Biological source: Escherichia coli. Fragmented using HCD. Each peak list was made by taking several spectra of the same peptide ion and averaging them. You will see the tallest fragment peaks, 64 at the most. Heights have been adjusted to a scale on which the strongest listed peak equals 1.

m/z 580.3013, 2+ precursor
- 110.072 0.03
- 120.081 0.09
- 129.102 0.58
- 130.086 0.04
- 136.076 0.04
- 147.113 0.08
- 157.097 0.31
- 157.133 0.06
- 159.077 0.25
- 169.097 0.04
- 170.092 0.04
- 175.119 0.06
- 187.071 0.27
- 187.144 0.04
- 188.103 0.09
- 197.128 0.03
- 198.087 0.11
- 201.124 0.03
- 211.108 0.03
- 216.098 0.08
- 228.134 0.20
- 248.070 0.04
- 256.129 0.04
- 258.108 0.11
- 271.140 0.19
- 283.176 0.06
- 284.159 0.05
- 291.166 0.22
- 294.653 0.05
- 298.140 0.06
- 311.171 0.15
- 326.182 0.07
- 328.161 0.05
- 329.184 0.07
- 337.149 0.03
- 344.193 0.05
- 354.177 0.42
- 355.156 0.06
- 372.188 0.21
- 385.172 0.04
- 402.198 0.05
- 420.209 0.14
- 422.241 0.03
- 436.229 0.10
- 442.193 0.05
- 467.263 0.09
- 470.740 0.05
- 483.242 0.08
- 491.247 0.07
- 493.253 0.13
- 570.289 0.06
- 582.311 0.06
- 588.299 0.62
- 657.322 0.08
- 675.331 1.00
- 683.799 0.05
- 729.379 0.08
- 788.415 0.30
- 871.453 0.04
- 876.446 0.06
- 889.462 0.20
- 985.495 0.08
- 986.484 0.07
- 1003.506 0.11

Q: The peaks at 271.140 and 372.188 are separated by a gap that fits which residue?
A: The observed gap, 101.048, agrees with the residue mass of threonine (T), 101.048.

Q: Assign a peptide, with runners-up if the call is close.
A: [+43.0058]-LNTLSPAEGSK
Reliability: 99%

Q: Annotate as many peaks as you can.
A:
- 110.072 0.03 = n/a
- 120.081 0.09 = n/a
- 129.102 0.58 = a(1)
- 130.086 0.04 = y(1)-NH3
- 136.076 0.04 = n/a
- 147.113 0.08 = y(1)
- 157.097 0.31 = b(1)
- 157.133 0.06 = n/a
- 159.077 0.25 = internal-EG-CO
- 169.097 0.04 = internal-PA
- 170.092 0.04 = n/a
- 175.119 0.06 = n/a
- 187.071 0.27 = internal-EG
- 187.144 0.04 = n/a
- 188.103 0.09 = internal-NT-CO
- 197.128 0.03 = n/a
- 198.087 0.11 = internal-NT-H2O
- 201.124 0.03 = internal-LS
- 211.108 0.03 = n/a
- 216.098 0.08 = internal-NT
- 228.134 0.20 = n/a
- 248.070 0.04 = n/a
- 256.129 0.04 = internal-SPA
- 258.108 0.11 = internal-AEG
- 271.140 0.19 = b(2)
- 283.176 0.06 = n/a
- 284.159 0.05 = n/a
- 291.166 0.22 = y(3)
- 294.653 0.05 = y(6)++
- 298.140 0.06 = internal-PAE
- 311.171 0.15 = internal-NTL-H2O
- 326.182 0.07 = n/a
- 328.161 0.05 = n/a
- 329.184 0.07 = internal-NTL
- 337.149 0.03 = n/a
- 344.193 0.05 = a(3)
- 354.177 0.42 = b(3)-H2O
- 355.156 0.06 = internal-PAEG
- 372.188 0.21 = b(3)
- 385.172 0.04 = internal-SPAE
- 402.198 0.05 = y(4)-H2O
- 420.209 0.14 = y(4)
- 422.241 0.03 = n/a
- 436.229 0.10 = y(9)-H2O++
- 442.193 0.05 = internal-PAEGS
- 467.263 0.09 = b(4)-H2O
- 470.740 0.05 = n/a
- 483.242 0.08 = n/a
- 491.247 0.07 = y(5)
- 493.253 0.13 = y(10)-H2O++
- 570.289 0.06 = y(6)-H2O
- 582.311 0.06 = n/a
- 588.299 0.62 = y(6)
- 657.322 0.08 = y(7)-H2O
- 675.331 1.00 = y(7)
- 683.799 0.05 = n/a
- 729.379 0.08 = n/a
- 788.415 0.30 = y(8)
- 871.453 0.04 = y(9)-H2O
- 876.446 0.06 = n/a
- 889.462 0.20 = y(9)
- 985.495 0.08 = y(10)-H2O
- 986.484 0.07 = y(10)-NH3
- 1003.506 0.11 = y(10)

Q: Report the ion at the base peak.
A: Ion: y(7). m/z: 675.331. Corresponds to the last 7 residues (SPAEGSK), charge 1+.

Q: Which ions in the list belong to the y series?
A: y1, y3, y4, y5, y6, y7, y8, y9 and y10.

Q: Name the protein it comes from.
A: Large ribosomal subunit protein uL15 (rplO, P02413), residues 3 to 13.